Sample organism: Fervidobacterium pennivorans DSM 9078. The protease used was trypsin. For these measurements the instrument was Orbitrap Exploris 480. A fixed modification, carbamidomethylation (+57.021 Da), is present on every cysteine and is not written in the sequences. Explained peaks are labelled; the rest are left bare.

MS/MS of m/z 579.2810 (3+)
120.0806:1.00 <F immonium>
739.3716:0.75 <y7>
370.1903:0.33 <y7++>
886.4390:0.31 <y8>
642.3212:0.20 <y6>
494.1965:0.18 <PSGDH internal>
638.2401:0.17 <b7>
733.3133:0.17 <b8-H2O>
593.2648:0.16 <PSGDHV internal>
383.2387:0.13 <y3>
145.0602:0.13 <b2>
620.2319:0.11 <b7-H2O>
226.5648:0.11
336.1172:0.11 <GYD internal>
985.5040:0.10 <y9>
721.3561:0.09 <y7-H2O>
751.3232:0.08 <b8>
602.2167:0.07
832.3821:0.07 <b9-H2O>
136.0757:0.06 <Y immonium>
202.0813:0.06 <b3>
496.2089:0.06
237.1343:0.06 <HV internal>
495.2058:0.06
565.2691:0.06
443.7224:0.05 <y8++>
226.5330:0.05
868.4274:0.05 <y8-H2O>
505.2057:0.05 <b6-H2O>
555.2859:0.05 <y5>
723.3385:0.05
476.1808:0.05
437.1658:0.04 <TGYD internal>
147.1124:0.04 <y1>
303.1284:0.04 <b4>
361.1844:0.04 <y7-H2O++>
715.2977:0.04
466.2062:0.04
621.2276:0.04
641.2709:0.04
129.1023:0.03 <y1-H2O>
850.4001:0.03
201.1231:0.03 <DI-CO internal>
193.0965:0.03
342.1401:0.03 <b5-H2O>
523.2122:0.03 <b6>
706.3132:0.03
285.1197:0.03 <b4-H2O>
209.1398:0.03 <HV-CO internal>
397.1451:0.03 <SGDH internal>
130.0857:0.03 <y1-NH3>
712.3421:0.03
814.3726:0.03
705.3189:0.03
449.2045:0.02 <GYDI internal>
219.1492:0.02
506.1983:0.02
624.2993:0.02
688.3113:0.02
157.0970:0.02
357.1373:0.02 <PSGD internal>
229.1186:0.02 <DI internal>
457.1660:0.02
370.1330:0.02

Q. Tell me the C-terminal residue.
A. K, that is, lysine.

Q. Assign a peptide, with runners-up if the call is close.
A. SGGTGYDIVFPSGDHVK 99%

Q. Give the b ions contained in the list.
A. b2, b3, b4, b6, b7 and b8.